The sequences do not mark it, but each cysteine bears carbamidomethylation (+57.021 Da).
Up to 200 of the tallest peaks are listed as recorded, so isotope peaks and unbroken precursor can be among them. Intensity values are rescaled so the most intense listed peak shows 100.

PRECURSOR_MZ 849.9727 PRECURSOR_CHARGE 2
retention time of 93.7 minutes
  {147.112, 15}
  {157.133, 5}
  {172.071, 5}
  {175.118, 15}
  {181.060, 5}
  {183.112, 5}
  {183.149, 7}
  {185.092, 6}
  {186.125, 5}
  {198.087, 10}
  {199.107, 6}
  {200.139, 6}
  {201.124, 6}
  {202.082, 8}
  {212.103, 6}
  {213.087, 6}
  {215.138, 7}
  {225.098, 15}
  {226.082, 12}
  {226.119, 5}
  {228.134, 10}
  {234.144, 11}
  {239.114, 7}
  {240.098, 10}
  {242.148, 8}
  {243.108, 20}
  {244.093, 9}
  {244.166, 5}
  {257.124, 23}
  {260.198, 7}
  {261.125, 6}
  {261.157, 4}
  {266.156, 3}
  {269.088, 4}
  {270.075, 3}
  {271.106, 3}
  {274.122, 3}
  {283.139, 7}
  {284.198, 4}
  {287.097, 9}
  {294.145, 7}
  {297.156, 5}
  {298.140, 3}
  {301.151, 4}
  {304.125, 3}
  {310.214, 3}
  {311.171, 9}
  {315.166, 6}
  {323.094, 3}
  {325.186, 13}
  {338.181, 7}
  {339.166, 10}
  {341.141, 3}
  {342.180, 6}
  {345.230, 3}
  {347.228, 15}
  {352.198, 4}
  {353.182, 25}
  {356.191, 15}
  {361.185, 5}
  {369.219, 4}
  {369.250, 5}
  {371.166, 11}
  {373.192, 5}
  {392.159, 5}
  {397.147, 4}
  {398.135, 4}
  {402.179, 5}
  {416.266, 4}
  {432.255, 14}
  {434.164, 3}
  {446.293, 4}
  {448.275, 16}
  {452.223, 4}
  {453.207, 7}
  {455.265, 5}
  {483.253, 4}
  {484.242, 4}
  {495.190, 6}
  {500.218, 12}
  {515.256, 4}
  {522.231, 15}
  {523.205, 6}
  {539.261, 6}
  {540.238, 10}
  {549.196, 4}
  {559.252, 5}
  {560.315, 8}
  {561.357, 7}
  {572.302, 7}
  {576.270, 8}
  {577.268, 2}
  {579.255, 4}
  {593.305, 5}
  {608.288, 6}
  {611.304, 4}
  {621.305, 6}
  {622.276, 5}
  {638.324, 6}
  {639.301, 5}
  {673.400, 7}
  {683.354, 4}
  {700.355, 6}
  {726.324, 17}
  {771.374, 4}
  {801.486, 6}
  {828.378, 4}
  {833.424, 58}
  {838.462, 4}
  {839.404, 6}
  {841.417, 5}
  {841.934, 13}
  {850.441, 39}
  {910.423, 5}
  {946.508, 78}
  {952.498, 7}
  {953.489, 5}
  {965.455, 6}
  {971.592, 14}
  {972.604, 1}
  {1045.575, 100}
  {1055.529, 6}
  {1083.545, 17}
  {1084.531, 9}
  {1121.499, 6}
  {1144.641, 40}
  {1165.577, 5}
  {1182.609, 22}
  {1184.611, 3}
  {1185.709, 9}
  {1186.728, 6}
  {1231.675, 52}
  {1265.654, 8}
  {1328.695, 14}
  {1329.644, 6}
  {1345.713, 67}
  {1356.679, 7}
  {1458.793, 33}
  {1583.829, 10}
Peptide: GNDQVTIAVLNQVISK
Certainty: highly likely
Other possibilities: none in contention
Calculated mass: 1697.9312 Da; Intensity explained: 7%; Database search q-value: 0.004; Protein match: Vacuolar protein sorting-associated protein 35 (g.27834, A0A1B6EKK4); Protein positions: 56-71; Order not fixed by the main ion series: G1-N2, Q4-V5, T6-I7, A8-V9, L10-Q12
Ions assigned:
147.11  y1
172.07  b2
234.14  y2
269.09  b3-H2O
270.08  b3-NH3
287.10  b3
347.23  y3
397.15  b4-H2O
398.14  b4-NH3
446.29  y4
801.49  y7
971.59  y9
972.60  y9 M+1
1185.71  y11
Probable second peptide in the scan: QNLNSVVICLQSLGR [z=2] - y1 175.12, b2 243.11, b3 356.19, y4 432.26, y5 560.32, y6 673.40, y7 833.42, y8 946.51, y9 1045.58, y10 1144.64, y11 1231.68

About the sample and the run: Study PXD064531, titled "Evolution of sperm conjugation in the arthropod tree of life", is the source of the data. The sample: organism: Cuerna striata; material: spermatostyles (pooled from several males); extract: SDS-PAGE gel slice, in-gel tryptic digest; fraction: gel slice 3. Protein digestion was performed with trypsin. Mass spectrometer used: Orbitrap Fusion Lumos.